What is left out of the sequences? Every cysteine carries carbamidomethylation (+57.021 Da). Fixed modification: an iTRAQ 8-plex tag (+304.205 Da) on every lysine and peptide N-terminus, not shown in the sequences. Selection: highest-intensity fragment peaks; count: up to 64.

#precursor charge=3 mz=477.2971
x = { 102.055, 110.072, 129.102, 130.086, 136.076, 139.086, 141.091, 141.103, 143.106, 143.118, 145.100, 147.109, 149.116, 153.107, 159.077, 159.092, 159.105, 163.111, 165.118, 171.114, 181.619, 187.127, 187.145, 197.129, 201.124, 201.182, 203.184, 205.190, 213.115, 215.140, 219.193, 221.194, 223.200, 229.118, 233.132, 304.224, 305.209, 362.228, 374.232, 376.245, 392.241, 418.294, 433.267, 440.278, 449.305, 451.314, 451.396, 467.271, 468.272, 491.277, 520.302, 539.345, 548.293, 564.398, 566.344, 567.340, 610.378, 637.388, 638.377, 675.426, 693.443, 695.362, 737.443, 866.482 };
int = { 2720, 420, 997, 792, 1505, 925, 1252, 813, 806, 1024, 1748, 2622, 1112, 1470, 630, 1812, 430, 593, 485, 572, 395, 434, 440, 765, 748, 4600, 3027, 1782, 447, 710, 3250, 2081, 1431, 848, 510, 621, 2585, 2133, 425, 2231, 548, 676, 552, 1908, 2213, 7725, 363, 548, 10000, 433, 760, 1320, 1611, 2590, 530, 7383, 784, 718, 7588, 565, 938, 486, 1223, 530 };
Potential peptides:
1. YVAVELK 99%
Modified residues: only the fixed ones | Calculated mass: 1428.8802 Da | Error: -7.5 ppm | Protein: Protein canopy homolog 3 (CNPY3, A0A8C2Y2G4) | Location: 60-66 | Species: Capra hircus | Observed mass: 1428.869 Da | Residues whose order the peaks leave open: none
Identified fragments: 102.055 Imm-E, 136.076 Imm-Y, 229.118 internal VE, 305.209 tag ion, 440.278 a1, 451.314 y1, 468.272 b1, 539.345 a2, 564.398 y2, 567.340 b2, 610.378 a3, 638.377 b3, 675.426 y3-H2O, 693.443 y3, 737.443 b4, 866.482 b5

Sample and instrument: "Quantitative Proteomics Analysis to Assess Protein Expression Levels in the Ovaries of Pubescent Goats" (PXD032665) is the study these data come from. Origin (species): Capra hircus. The sample: strain: Anhui white goat; material: ovary; itraq mix: prepubertal and pubertal ovaries. Proteins were cut into peptides with trypsin. Mass spectrometer used: Q Exactive HF.